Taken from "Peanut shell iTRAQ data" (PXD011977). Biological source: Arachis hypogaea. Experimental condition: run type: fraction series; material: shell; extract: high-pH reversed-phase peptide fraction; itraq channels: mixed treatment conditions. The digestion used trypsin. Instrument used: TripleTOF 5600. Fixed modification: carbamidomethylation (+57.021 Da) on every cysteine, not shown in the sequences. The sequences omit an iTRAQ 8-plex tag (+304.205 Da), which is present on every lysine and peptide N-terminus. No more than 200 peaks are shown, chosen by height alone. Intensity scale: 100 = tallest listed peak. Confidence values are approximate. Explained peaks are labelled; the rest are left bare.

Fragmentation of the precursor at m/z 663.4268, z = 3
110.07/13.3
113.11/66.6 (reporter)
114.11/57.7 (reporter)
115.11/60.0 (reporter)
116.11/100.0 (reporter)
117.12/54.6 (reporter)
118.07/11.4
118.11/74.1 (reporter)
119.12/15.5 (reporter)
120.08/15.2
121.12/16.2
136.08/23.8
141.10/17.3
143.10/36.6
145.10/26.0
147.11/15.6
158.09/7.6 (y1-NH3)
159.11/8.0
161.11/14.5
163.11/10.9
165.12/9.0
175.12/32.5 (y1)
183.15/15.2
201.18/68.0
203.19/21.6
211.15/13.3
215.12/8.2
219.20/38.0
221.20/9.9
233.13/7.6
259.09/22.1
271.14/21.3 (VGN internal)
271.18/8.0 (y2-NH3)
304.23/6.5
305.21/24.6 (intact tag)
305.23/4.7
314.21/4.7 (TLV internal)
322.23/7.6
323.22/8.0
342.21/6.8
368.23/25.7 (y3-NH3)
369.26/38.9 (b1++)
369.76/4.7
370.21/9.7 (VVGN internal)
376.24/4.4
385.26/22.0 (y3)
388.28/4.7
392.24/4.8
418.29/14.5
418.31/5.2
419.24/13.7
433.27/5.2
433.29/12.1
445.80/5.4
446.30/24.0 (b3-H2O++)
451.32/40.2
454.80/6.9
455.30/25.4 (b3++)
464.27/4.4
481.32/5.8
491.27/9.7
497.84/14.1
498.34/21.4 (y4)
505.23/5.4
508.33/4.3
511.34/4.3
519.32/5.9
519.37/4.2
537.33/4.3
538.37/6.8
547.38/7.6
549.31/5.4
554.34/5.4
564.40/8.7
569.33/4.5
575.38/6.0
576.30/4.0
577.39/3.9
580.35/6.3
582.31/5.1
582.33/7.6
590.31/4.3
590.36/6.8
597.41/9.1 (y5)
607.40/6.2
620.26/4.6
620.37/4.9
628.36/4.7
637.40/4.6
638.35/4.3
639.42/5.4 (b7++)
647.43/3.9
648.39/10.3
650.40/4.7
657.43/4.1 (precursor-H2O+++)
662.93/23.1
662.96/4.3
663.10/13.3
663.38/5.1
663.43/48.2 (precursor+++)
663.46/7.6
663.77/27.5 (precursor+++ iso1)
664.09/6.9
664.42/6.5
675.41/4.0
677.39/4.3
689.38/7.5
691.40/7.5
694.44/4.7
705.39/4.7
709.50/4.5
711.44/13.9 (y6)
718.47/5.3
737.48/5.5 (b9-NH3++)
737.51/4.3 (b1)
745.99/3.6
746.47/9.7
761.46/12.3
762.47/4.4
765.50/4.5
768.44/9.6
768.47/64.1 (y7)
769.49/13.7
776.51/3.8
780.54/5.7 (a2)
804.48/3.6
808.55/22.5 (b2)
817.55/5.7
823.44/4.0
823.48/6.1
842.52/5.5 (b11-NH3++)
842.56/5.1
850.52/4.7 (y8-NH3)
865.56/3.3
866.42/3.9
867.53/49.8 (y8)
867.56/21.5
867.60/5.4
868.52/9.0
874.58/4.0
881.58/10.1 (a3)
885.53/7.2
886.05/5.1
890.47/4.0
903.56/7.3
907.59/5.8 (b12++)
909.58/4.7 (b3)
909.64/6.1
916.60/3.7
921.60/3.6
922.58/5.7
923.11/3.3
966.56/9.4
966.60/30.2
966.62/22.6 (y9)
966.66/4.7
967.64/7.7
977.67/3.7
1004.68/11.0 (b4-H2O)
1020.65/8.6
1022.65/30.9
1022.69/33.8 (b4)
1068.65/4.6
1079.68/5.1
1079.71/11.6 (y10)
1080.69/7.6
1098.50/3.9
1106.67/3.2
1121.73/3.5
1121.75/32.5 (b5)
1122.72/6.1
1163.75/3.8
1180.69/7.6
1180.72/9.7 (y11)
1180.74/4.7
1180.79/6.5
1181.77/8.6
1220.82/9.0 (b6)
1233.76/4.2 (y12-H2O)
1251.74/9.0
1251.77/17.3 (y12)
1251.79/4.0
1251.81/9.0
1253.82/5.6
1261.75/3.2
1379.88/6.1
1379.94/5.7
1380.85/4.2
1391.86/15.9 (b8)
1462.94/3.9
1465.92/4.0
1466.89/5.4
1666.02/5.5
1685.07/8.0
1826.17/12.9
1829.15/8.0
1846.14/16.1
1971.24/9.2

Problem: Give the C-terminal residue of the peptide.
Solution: R, arginine.

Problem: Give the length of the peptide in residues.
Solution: It has 13 residues.

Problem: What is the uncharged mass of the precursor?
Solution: The calculation (m/z − 1.00728) × 3 returns 1987.259 Da.

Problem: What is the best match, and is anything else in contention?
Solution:
1) KATLVVGNVLPLR - secure, 99%

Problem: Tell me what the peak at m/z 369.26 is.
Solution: m/z 369.26 represents b1++, namely the first residue (K), charge 2+.

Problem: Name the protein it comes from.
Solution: BHLH domain-containing protein (Ahy_A07g037327, A0A445CIG2), residues 501 to 513 (other genes whose proteins hold it: 1).

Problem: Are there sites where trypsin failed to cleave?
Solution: Yes, 1; the enzyme did not cut after K1.